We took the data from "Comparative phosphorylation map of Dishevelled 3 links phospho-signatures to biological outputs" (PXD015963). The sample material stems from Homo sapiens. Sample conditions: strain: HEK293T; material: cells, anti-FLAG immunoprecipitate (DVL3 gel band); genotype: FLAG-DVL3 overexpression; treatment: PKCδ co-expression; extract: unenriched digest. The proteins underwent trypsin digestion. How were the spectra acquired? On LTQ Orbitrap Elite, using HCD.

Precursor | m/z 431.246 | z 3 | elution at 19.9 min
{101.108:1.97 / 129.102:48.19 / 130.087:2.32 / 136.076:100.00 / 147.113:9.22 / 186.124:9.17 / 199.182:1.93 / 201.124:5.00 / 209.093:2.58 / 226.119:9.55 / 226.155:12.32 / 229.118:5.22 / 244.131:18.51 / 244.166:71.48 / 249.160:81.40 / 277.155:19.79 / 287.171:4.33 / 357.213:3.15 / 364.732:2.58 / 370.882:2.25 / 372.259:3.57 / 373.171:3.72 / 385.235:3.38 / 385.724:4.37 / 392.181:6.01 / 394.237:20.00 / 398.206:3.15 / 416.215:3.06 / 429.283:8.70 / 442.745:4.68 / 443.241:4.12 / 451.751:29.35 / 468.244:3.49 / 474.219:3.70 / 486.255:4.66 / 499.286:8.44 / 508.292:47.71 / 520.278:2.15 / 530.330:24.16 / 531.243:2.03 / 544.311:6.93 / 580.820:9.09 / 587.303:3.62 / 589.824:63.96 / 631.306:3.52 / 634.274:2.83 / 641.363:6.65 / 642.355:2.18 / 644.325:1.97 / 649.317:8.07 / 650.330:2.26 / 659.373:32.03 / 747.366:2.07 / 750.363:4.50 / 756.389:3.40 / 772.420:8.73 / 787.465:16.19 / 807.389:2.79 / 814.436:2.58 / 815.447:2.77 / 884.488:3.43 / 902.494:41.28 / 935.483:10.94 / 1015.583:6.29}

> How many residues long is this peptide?
11 residues in total.

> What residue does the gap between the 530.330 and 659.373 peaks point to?
The gap amounts to 129.043; the matching residue is glutamate (E) at residue mass 129.043.

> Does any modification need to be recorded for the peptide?
No, there is none to report.

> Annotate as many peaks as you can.
- 147.11: y1 +K
- 244.17: y2 +P
- 372.26: y3 +K
- 429.28: y4 +G
- 530.33: y5 +T
- 659.37: y6 +E
- 787.47: y7 +K
- 394.24: y7++
- 902.49: y8 +D
- 451.75: y8++
- 1015.58: y9 +L
- 508.29: y9++
- 589.82: y10++ +Y
- 277.16: b2 +IY
- 129.10: y1-H2O
- 130.09: y1-NH3
- 226.16: y2-H2O
- 641.36: y6-H2O
- 385.24: y7-H2O++
- 385.72: y7-NH3++
- 884.49: y8-H2O
- 442.75: y8-H2O++
- 443.24: y8-NH3++
- 499.29: y9-H2O++
- 580.82: y10-H2O++
- 249.16: a2
- 186.12: int. GK
- 201.12: int. LD-CO
- 229.12: int. LD
- 244.13: int. DK
- 287.17: int. TGK
- 357.21: int. LDK
- 373.17: int. DKE
- 392.18: int. YLD
- 416.22: int. KETG
- 474.22: int. DKET
- 486.26: int. LDKE
- 520.28: int. YLDK
- 101.11: imm(K)
- 136.08: imm(Y)

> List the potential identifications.
IYLDKETGKPK
Conf.: 99%

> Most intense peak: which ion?
The signal at m/z 136.076 corresponds to imm(Y), namely the immonium ion of tyrosine.

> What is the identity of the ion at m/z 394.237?
The signal at m/z 394.237 is annotated y7++: the last 7 residues (KETGKPK), charge 2+.